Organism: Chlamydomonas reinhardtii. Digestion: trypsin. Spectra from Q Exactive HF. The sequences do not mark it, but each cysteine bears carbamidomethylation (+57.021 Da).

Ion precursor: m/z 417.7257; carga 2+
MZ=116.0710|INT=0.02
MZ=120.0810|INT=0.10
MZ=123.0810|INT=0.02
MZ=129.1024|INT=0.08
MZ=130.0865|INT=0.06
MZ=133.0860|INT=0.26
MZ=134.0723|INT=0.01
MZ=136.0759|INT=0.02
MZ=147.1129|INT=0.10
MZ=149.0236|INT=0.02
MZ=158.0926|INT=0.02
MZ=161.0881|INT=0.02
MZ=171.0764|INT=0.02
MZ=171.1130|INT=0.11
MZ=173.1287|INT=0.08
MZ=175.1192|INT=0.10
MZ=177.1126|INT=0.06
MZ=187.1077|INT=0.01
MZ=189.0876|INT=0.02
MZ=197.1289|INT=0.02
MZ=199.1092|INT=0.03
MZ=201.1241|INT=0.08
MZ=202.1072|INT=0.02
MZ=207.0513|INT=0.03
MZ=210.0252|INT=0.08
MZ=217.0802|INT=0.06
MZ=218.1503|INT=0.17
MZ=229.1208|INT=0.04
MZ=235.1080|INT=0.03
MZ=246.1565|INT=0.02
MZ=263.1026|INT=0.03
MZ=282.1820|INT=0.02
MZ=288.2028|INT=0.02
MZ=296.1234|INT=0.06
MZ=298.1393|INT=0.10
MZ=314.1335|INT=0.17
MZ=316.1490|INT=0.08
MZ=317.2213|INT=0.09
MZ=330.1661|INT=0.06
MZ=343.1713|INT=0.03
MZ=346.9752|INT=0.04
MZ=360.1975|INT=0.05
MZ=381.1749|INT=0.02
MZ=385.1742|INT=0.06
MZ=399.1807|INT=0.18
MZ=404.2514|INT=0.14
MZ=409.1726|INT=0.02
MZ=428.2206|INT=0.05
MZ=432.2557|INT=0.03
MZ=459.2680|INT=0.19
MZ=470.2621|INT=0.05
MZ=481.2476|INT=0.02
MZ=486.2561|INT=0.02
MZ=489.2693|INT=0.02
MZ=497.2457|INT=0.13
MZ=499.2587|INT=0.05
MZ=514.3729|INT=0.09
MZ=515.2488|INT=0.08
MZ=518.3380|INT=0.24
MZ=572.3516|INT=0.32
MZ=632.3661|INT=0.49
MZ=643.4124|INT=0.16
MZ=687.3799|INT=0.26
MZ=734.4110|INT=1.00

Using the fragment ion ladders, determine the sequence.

For the precursor at m/z 417.7257 in charge state 2+, the neutral mass is 833.437 Da.

Here is the y series, read from the C-terminus and starting from water plus a proton (19.018):
y1 175.1192: +156.1014 = R
y2 246.1565: +71.0373 = A
y3 360.1975: +114.0410 = N
y4 459.2680: +99.0705 = V
y5 572.3516: +113.0836 = L/I
y6 687.3799: +115.0283 = D
The whole peptide (MH+) lies 147.06 above the last y ion, matching F

With a calculated mass of 833.440 Da, FDIVNAR is the matched peptide. Caveat: nothing in these steps tells L from I.

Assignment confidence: high
Ion assignments:
* 175.12 = y1+
* 246.16 = y2+
* 360.20 = y3+
* 459.27 = y4+
* 572.35 = y5+
* 687.38 = y6+
* 263.10 = b2+
* 158.09 = y1-NH3+
* 343.17 = y3-NH3+
* 235.11 = a2+
* 120.08 = imm F